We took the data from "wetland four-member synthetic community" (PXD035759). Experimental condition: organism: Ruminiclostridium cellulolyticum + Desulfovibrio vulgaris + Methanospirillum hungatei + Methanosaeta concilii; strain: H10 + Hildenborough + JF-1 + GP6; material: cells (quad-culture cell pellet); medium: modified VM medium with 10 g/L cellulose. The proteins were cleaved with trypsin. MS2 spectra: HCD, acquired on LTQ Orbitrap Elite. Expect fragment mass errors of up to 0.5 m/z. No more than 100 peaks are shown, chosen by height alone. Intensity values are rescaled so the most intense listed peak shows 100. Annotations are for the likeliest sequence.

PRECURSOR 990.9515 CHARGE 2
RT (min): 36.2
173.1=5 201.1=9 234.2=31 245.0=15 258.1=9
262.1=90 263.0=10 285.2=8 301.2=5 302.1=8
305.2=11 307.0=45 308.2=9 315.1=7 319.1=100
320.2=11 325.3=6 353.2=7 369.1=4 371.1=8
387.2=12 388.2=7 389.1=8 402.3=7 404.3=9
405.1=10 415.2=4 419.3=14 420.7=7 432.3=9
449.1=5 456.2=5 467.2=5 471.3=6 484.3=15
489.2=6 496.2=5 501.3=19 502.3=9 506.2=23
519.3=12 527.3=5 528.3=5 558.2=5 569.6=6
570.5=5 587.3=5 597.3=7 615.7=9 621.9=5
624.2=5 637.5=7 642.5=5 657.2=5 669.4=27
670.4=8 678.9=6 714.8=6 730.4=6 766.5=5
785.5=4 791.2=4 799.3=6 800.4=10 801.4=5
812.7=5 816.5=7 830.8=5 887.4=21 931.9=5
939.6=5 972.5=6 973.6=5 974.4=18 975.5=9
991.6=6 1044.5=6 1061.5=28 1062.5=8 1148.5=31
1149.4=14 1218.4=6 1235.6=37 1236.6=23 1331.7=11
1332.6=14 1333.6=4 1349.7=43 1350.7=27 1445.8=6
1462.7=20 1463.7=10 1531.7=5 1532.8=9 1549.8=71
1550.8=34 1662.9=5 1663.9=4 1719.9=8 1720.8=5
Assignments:
305.2  y3 +GTK
419.3  y4 +N
506.2  y5 +S
669.4  y6 +Y
800.4  y7 +M
887.4  y8 +S
974.4  y9 +S
1061.5  y10 +S
1148.5  y11 +S
1235.6  y12 +S
1349.7  y13 +N
1462.7  y14 +L
1549.8  y15 +S
1662.9  y16 +I
1719.9  y17 +G
262.1  b2 +NF
319.1  b3 +G
432.3  b4 +I
519.3  b5 +S
402.3  y4-NH3
489.2  y5-NH3
1044.5  y10-NH3
1331.7  y13-H2O
1332.6  y13-NH3
1531.7  y15-H2O
1532.8  y15-NH3
245.0  b2-NH3
301.2  b3-H2O
302.1  b3-NH3
415.2  b4-NH3
501.3  b5-H2O
816.5  b8-NH3
234.2  a2
404.3  a4
670.4  y6 isotope
801.4  y7 isotope
975.5  y9 isotope
1062.5  y10 isotope
1149.4  y11 isotope
1236.6  y12 isotope
1333.6  y13-NH3 isotope
1350.7  y13 isotope
1463.7  y14 isotope
1550.8  y15 isotope
1663.9  y16 isotope
1720.8  y17 isotope
Possible identities:
  NFGISLNSSSSSMYSNGTK | 99%
Modifications: none
Bonds covered: 15 of 18
Protein: NLP/P60 protein (Ccel_1956, B8I3G1)
Organism: Ruminiclostridium cellulolyticum
Neutral mass: 1979.888 Da
Order not fixed by the main ion series: N1-F2, G17-K19